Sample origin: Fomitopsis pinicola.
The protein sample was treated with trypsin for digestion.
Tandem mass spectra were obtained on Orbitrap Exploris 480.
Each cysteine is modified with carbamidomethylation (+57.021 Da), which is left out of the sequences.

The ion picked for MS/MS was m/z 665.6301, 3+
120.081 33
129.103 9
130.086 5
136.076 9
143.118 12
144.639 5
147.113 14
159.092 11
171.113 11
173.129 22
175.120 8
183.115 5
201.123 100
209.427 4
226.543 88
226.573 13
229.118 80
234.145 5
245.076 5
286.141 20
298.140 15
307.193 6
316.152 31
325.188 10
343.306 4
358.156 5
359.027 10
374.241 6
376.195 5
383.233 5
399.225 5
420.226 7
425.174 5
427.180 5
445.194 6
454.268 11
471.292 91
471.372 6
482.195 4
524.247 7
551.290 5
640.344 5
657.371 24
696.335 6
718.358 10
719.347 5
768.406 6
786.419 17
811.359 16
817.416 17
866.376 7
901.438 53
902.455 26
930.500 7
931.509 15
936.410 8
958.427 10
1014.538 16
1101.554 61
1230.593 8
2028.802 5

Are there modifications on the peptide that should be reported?
No, none to report.

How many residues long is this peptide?
The peptide has 17 residues.

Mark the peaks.
147.113 -> y_1 | 234.145 -> y_2 | 420.226 -> y_3 | 696.335 -> y_5 | 811.359 -> y_6 | 958.427 -> y_7 | 316.152 -> b_3 | 524.247 -> b_5 | 936.410 -> b_9 | 129.103 -> y_1-H2O | 130.086 -> y_1-NH3 | 298.140 -> b_3-H2O | 120.081 -> Imm-F | 159.092 -> Imm-W

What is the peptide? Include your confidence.
1. VSEHAPEDATFDEFWSK [99%]
Likely also present: VESLDEWPNLK (2+), giving 229.118 -> b_2 | 374.241 -> y_3 | 471.292 -> y_4 | 657.371 -> y_5 | 786.419 -> y_6 | 901.438 -> y_7 | 1101.554 -> y_9 | 1230.593 -> y_10